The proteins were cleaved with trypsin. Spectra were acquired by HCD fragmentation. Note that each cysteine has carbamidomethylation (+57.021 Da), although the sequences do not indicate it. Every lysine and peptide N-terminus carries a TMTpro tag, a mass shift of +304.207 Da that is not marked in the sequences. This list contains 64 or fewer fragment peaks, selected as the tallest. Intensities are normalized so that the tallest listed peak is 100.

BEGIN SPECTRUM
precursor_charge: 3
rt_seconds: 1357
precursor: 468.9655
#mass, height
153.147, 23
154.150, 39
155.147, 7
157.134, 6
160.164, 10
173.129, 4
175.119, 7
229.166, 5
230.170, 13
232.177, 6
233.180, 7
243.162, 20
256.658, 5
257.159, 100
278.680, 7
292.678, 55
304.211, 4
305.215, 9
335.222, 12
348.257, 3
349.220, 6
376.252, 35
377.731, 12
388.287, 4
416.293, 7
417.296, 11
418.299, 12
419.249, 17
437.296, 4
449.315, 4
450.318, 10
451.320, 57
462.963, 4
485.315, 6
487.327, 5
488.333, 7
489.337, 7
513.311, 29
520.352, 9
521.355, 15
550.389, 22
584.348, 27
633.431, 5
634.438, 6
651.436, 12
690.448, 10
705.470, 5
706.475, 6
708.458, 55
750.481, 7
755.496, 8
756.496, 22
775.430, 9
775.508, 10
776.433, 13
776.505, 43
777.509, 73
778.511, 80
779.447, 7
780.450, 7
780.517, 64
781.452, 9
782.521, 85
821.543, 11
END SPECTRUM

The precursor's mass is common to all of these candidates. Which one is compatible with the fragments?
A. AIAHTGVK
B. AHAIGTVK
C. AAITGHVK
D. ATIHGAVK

The answer is B. Counting the matched b and y ions gives 7 for A, 12 for B, 3 for C and 3 for D.

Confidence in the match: secure, 99%
Peaks accounted for: [(451.320, "y1"), (550.389, "y2"), (651.436, "y3"), (708.458, "y4"), (821.543, "y5"), (376.252, "b1"), (513.311, "b2"), (257.159, "b2++"), (584.348, "b3"), (292.678, "b3++"), (349.220, "b4++"), (377.731, "b5++"), (633.431, "y3-H2O"), (690.448, "y4-H2O"), (419.249, "b6-H2O++"), (348.257, "a1"), (485.315, "a2"), (462.963, "precursor-H2O+++"), (305.215, "whole tag")]